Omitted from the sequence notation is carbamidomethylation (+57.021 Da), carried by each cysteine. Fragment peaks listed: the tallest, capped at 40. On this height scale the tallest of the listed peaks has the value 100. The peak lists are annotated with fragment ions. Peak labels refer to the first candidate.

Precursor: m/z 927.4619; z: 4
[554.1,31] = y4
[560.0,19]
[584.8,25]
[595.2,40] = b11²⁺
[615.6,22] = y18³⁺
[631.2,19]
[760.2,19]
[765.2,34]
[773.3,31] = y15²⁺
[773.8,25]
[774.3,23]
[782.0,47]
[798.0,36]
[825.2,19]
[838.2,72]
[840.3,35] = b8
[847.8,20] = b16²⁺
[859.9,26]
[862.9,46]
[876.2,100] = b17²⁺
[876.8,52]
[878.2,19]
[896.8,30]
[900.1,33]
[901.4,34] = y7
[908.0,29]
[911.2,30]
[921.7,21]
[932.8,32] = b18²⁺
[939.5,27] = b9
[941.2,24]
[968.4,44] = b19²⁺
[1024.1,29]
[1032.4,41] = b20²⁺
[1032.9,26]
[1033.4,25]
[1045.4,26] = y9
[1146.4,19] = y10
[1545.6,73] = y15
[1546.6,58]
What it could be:
1) GRPTVEAEVHLVNGSM[+15.9949]GLAQVPSGASTGSFEAHELR (confidence 0.90)
Molecular formula: C157H252N48O54S
Calculated monoisotopic mass: 3705.8169 Da
Error: +0.4 ppm
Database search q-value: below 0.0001
From protein: Enolase (eno, Q110V4)
Measured neutral mass: 3705.818 Da

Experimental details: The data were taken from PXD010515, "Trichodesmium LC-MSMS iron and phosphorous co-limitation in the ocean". Sample source (organism): Trichodesmium erythraeum IMS101. Experimental condition: strain: IMS101. The protein sample was treated with trypsin for digestion. Instrument of acquisition: Orbitrap Fusion. MS2 resolution: low (0.5 m/z tolerance).